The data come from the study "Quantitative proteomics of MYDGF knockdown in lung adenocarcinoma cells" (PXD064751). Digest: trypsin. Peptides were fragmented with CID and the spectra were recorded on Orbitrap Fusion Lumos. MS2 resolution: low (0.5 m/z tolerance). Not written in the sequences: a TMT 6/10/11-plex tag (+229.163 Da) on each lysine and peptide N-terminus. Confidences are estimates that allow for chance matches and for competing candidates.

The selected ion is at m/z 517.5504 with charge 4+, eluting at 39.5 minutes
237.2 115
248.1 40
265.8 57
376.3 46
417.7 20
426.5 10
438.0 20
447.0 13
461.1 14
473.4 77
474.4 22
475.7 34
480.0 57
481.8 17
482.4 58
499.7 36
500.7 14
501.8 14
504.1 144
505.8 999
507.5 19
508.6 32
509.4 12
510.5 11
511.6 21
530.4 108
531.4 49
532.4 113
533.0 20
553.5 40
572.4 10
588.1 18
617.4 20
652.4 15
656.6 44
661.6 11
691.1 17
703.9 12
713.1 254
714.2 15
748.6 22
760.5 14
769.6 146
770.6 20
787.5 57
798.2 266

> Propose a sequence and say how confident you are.
- NEVDM[Oxidation]QVLHLLGPK 99%

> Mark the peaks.
376.3 is y1 | 530.4 is y3 | 265.8 is y3^2+ | 504.1 is y7^2+ | 553.5 is y8^2+ | 617.4 is y9^2+ | 748.6 is y11^2+ | 532.4 is y12^3+ | 656.6 is b9^2+ | 713.1 is b10^2+ | 769.6 is b11^2+ | 237.2 is y2^2+ or b2^2+ | 798.2 is y12^2+ or b12^2+

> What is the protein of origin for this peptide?
Glutamine--tRNA ligase (QARS1, P47897), residues 167 to 180.